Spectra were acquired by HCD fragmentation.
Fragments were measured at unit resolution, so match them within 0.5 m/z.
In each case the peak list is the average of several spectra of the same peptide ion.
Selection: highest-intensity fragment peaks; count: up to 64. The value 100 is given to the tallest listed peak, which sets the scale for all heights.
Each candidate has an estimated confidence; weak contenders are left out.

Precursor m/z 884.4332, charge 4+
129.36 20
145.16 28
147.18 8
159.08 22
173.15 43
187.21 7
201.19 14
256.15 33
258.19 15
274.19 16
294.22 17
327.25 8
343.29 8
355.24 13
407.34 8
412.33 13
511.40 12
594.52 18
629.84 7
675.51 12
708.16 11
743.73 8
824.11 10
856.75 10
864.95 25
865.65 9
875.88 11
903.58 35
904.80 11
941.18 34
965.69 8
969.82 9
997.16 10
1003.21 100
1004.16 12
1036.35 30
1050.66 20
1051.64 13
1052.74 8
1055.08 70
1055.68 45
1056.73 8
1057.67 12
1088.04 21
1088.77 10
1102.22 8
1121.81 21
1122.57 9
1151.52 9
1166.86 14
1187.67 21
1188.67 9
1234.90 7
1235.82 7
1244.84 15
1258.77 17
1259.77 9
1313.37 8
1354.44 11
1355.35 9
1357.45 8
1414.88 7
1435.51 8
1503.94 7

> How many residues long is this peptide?
32 residues.

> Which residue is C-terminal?
That is lysine (K).

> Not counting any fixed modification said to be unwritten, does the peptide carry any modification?
No.

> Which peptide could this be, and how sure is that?
TATVGVWIDAGSRYENEEAAGVAHFVEHMLFK
Conf.: very strong, 99%

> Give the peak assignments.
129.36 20 ?
145.16 28 a2
147.18 8 y1
159.08 22 immonium W
173.15 43 b2
187.21 7 b4++
201.19 14 ?
256.15 33 b3-H2O
258.19 15 ?
274.19 16 b3
294.22 17 y2
327.25 8 ?
343.29 8 ?
355.24 13 b4-H2O
407.34 8 y3
412.33 13 b5-H2O
511.40 12 b6-H2O
594.52 18 y9++
629.84 7 y10++
675.51 12 y5
708.16 11 y12++
743.73 8 y13++
824.11 10 ?
856.75 10 ?
864.95 25 y23+++
865.65 9 ?
875.88 11 ?
903.58 35 y7
904.80 11 ?
941.18 34 y25+++
965.69 8 ?
969.82 9 ?
997.16 10 ?
1003.21 100 y26+++
1004.16 12 ?
1036.35 30 ?
1050.66 20 y8
1051.64 13 y8 iso1
1052.74 8 ?
1055.08 70 y28+++
1055.68 45 ?
1056.73 8 ?
1057.67 12 ?
1088.04 21 y29+++
1088.77 10 ?
1102.22 8 y19-H2O++
1121.81 21 y30+++
1122.57 9 ?
1151.52 9 ?
1166.86 14 ?
1187.67 21 y9
1188.67 9 y9 iso1
1234.90 7 ?
1235.82 7 ?
1244.84 15 ?
1258.77 17 y10
1259.77 9 y10 iso1
1313.37 8 ?
1354.44 11 y24++
1355.35 9 ?
1357.45 8 b26-H2O++
1414.88 7 y12
1435.51 8 ?
1503.94 7 y26++

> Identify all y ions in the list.
y1, y2, y3, y5, y7, y8, y9, y10, y12, y13, y23, y24, y25, y26, y28, y29 and y30.

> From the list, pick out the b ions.
b2, b3 and b4.

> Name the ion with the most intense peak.
Peak m/z 1003.21 -> y26+++: the last 26 residues (WIDAGSRYENEEAAGVAHFVEHMLFK), charge 3+.

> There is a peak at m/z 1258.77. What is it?
The peak at m/z 1258.77 is assigned to y10, which represents the last 10 residues (AHFVEHMLFK), charge 1+.